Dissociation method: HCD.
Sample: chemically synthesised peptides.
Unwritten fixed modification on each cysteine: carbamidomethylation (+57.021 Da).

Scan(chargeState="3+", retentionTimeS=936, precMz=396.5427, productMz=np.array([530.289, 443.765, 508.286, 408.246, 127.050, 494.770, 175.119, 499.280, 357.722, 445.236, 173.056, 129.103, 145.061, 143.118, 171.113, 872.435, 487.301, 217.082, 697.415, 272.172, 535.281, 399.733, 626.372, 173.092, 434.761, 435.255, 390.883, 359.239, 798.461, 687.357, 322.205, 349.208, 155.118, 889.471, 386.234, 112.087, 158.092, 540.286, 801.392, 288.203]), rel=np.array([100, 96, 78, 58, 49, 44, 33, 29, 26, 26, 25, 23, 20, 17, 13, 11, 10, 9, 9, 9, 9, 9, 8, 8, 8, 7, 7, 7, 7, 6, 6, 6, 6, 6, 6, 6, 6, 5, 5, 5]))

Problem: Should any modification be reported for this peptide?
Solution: No, none.

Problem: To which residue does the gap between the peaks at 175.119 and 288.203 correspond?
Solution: A gap of 113.084 fits leucine or isoleucine (L/I), residue mass 113.084.

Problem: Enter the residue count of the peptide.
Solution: 11 residues.

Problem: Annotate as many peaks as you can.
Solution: 175.119 (y1) | 288.203 (y2) | 359.239 (y3) | 487.301 (y4) | 322.205 (y5^2) | 357.722 (y6^2) | 408.246 (y7^2) | 443.765 (y8^2) | 508.286 (y9^2) | 173.056 (b2) | 158.092 (y1-NH3) | 626.372 (y5-NH3) | 697.415 (y6-NH3) | 349.208 (y6-NH3^2) | 798.461 (y7-NH3) | 399.733 (y7-NH3^2) | 434.761 (y8-H2O^2) | 435.255 (y8-NH3^2) | 499.280 (y9-H2O^2) | 145.061 (a2) | 173.092 (internal AT) | 112.087 (imm(R-NH3))

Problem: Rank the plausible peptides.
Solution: GDEATARQALR (prob. 0.99)

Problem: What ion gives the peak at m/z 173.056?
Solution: m/z 173.056, ion b2, the first 2 residues (GD), charge 1+.

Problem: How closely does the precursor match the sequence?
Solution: Against the calculated m/z of 396.5424, the error is +0.7 ppm.

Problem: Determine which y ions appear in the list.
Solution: y1, y2, y3, y4, y5, y6, y7, y8 and y9.